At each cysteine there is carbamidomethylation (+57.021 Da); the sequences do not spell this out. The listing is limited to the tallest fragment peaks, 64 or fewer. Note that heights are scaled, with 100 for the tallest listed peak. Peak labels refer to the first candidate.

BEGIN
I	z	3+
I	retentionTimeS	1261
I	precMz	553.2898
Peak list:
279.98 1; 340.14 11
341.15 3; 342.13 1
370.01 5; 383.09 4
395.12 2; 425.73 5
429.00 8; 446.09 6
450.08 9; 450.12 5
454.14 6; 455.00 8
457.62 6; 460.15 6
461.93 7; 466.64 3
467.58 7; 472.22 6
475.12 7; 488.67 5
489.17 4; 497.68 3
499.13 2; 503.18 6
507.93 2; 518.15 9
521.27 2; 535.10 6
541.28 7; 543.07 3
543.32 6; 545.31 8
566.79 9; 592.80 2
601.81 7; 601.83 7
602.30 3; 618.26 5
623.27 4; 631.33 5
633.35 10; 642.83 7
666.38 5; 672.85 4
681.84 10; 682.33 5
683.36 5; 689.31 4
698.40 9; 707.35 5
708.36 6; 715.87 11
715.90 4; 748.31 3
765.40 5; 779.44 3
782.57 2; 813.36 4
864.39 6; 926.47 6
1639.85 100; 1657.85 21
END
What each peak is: y4 521.27 | y10²⁺ 601.81 | y12²⁺ +EV 715.87 | y13²⁺ +V 765.40 | b11²⁺ 633.35 | y6-NH3 748.31 | y10-H2O²⁺ 592.80 | y11-NH3²⁺ 642.83 | y12-NH3²⁺ 707.35 | b7-NH3 779.44 | b12-H2O²⁺ 681.84 | prec 1657.85
Call: QVEVALRPEDKDMK [highly likely]
Error: -1.8 ppm
Share of listed intensity explained: 19%
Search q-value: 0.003
From protein: Cyclohexanone monooxygenase (CCNA_01410, A0A0H3C9A6)
Location: 429-442
Taxon: Caulobacter vibrioides
Measured neutral mass: 1656.848 Da
Order not fixed by the main ion series: E3-V4, A5-D10, D12-K14

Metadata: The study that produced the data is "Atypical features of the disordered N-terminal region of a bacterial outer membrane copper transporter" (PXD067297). Species of origin: Caulobacter vibrioides NA1000. Recorded for this sample: strain: NA1000; medium: PYE. Proteins were subjected to digestion with trypsin. Mass spectrometer: timsTOF Pro.